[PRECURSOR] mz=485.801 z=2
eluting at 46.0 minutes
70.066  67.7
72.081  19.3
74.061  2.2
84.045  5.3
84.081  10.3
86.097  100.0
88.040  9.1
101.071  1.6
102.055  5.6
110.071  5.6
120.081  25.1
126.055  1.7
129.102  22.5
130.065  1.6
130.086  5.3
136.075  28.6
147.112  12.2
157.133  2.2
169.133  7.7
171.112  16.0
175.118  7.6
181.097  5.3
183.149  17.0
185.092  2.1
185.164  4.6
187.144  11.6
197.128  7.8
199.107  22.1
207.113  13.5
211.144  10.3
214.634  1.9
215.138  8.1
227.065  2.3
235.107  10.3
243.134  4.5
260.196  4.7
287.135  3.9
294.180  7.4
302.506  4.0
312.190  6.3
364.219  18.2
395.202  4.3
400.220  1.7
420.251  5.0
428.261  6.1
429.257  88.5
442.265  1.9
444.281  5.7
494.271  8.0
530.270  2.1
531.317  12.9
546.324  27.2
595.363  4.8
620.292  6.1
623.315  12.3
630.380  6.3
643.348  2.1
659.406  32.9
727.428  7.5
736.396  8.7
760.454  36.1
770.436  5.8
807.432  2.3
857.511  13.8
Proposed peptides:
* IPTIGTQLK (prob. 0.99)
Modified residues: none
Explained intensity: 67%
Backbone bonds with an ion: 6 of 8
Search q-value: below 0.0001
Measured neutral mass: 969.587 Da
Order taken from the database: G5-Q7
Peak identities:
70.066  67.7 (imm. P)
72.081  19.3 (?)
74.061  2.2 (imm. T)
84.045  5.3 (imm. Q-NH3)
84.081  10.3 (imm. K-NH3)
86.097  100.0 (imm. L/I)
88.040  9.1 (?)
101.071  1.6 (imm. Q)
102.055  5.6 (?)
110.071  5.6 (?)
120.081  25.1 (?)
126.055  1.7 (?)
129.102  22.5 (y1-H2O)
130.065  1.6 (?)
130.086  5.3 (y1-NH3)
136.075  28.6 (?)
147.112  12.2 (y1)
157.133  2.2 (?)
169.133  7.7 (?)
171.112  16.0 (internal IG)
175.118  7.6 (?)
181.097  5.3 (internal PT-H2O)
183.149  17.0 (a2)
185.092  2.1 (?)
185.164  4.6 (?)
187.144  11.6 (internal TI-CO)
197.128  7.8 (internal TI-H2O)
199.107  22.1 (internal PT)
207.113  13.5 (?)
211.144  10.3 (b2)
214.634  1.9 (?)
215.138  8.1 (internal TI)
227.065  2.3 (?)
235.107  10.3 (?)
243.134  4.5 (?)
260.196  4.7 (y2)
287.135  3.9 (internal GTQ)
294.180  7.4 (b3-H2O)
302.506  4.0 (?)
312.190  6.3 (b3)
364.219  18.2 (?)
395.202  4.3 (?)
400.220  1.7 (internal IGTQ)
420.251  5.0 (y8-H2O^2+)
428.261  6.1 (?)
429.257  88.5 (y8^2+)
442.265  1.9 (?)
444.281  5.7 (?)
494.271  8.0 (?)
530.270  2.1 (?)
531.317  12.9 (?)
546.324  27.2 (y5)
595.363  4.8 (?)
620.292  6.1 (?)
623.315  12.3 (?)
630.380  6.3 (?)
643.348  2.1 (?)
659.406  32.9 (y6)
727.428  7.5 (?)
736.396  8.7 (?)
760.454  36.1 (y7)
770.436  5.8 (?)
807.432  2.3 (?)
857.511  13.8 (y8)

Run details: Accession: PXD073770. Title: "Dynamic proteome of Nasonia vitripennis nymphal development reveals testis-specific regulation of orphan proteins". Sample from Nasonia vitripennis. Digestion: trypsin. Spectra from Q Exactive HF.